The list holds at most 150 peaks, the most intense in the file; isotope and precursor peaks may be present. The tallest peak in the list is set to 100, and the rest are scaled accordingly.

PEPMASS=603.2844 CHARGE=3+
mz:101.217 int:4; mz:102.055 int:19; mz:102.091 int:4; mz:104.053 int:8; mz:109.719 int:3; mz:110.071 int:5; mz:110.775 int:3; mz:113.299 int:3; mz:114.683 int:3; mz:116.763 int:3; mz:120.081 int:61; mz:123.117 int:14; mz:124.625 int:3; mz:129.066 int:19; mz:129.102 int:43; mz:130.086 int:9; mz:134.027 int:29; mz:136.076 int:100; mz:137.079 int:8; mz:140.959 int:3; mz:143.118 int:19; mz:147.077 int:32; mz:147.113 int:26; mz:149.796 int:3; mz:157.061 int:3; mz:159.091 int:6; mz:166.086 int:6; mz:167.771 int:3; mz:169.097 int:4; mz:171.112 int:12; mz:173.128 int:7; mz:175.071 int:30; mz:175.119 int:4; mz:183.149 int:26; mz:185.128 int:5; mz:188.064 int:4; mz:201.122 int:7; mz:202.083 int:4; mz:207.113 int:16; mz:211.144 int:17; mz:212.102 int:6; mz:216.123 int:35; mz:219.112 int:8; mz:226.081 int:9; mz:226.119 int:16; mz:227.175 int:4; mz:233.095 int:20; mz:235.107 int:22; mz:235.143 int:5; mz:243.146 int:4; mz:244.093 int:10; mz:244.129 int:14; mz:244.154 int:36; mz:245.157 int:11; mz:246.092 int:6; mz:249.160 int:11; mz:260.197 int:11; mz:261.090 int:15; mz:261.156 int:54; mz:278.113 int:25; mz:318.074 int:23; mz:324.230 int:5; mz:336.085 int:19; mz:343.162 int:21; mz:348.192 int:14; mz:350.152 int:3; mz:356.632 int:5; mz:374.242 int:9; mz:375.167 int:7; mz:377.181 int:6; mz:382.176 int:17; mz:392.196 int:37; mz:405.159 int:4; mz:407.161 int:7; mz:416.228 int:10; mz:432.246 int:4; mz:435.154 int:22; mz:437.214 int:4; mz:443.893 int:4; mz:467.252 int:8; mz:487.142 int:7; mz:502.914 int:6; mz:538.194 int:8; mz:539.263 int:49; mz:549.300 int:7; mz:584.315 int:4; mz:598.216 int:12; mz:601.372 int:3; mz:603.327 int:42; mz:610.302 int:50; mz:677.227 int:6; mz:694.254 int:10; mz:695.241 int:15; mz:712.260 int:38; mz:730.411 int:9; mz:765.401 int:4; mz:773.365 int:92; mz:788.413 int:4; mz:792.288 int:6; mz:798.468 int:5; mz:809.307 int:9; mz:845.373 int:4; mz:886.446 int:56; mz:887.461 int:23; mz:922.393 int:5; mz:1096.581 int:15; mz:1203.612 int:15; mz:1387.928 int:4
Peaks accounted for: none
Matches: no peptide assigned

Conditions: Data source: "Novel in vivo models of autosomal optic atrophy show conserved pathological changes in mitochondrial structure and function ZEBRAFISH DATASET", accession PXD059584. This one is from Danio rerio. Sample conditions: material: larval heads. Protease: trypsin. Note that the instrument was Q Exactive. The peak lists were processed by MaxQuant, which moves fragments of known charge to their 1+ m/z.